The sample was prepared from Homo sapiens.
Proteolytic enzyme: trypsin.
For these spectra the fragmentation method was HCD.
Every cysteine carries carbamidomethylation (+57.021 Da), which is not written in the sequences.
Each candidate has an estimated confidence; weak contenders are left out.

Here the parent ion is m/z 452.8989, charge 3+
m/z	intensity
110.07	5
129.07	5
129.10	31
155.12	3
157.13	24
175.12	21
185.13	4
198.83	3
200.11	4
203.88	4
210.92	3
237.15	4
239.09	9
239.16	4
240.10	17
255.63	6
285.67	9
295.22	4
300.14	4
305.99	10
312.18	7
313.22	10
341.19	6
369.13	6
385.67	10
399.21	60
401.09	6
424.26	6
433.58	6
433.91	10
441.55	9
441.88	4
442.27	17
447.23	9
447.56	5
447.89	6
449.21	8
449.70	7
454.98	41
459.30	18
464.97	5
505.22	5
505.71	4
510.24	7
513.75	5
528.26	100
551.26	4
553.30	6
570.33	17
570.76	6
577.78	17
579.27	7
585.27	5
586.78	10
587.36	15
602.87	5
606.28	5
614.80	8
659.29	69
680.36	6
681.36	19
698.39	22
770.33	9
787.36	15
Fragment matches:
* 175.12 = y1+ +R
* 312.18 = y2+ +H
* 399.21 = y3+ +S
* 200.11 = y3++
* 528.26 = y4+ +E
* 659.29 = y5+ +M
* 787.36 = y6+ +Q
* 579.27 = y9++ +LEQ
* 614.80 = y10++ +A
* 313.22 = b3+ +KAL
* 442.27 = b4+ +E
* 570.33 = b5+ +Q
* 285.67 = b5++
* 698.39 = b6+ +Q
* 510.24 = y4-H2O+
* 255.63 = y4-H2O++
* 770.33 = y6-NH3+
* 385.67 = y6-NH3++
* 449.21 = y7-H2O++
* 449.70 = y7-NH3++
* 570.76 = y9-NH3++
* 606.28 = y10-NH3++
* 295.22 = b3-H2O+
* 424.26 = b4-H2O+
* 553.30 = b5-NH3+
* 681.36 = b6-NH3+
* 341.19 = b6-NH3++
* 157.13 = internal-AL-CO
* 185.13 = internal-AL
* 110.07 = imm H
Candidate peptides:
#1 KALEQQMESHR: 99%
Modifications: none | Error: +9.8 ppm | Bonds covered: 10 of 10 | From protein: Kinesin heavy chain isoform 5C (KIF5C, O60282) | Species: Homo sapiens | Measured neutral mass: 1355.675 Da | Order taken from the database: none